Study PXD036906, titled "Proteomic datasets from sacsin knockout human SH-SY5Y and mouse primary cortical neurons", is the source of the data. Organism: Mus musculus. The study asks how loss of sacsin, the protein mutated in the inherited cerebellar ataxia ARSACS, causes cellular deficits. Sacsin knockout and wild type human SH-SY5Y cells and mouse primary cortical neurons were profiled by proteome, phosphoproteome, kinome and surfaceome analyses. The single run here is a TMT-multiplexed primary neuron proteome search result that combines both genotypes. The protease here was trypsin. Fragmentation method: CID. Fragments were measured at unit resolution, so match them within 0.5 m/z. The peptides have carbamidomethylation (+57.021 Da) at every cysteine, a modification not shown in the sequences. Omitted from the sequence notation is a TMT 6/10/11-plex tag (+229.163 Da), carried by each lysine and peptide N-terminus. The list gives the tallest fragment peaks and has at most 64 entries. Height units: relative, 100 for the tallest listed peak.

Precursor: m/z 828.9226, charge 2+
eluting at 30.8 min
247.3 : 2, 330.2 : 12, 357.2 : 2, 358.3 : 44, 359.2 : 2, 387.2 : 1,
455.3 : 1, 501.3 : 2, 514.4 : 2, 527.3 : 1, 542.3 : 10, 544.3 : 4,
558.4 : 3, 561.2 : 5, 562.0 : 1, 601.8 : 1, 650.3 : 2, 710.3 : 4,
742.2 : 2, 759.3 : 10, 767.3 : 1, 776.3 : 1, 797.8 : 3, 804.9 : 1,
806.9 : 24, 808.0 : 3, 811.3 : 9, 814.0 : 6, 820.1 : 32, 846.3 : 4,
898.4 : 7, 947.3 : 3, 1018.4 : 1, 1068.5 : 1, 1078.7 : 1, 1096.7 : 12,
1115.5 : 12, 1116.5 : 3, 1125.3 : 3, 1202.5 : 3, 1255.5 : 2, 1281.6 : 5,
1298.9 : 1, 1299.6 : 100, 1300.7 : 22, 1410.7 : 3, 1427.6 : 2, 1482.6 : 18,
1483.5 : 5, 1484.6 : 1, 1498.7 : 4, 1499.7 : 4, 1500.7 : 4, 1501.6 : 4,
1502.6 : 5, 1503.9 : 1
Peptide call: QPSPATSPTPSSDR
Estimated probability: 99%
Formula: C66[13C]4H114N19[15N]O26
Monoisotopic mass: 1655.8318 Da
Mass error: -0.7 ppm
Intensity explained: 76%
Bond coverage: 8 of 13
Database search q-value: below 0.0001
Measured neutral mass: 1655.831 Da
Assignments: 561.2 (y5), 759.3 (y7), 846.3 (y8), 947.3 (y9), 1115.5 (y11), 558.4 (y11 2+), 1202.5 (y12), 1299.6 (y13), 650.3 (y13 2+), 358.3 (b1), 542.3 (b3), 710.3 (b5), 811.3 (b6), 898.4 (b7), 1482.6 (b13), 544.3 (y5-NH3), 1281.6 (y13-H2O), 330.2 (a1), 820.1 (precursor-H2O 2+), 359.2 (b1 iso1), 562.0 (y5 iso1), 1116.5 (y11 iso1), 1300.7 (y13 iso1), 1483.5 (b13 iso1)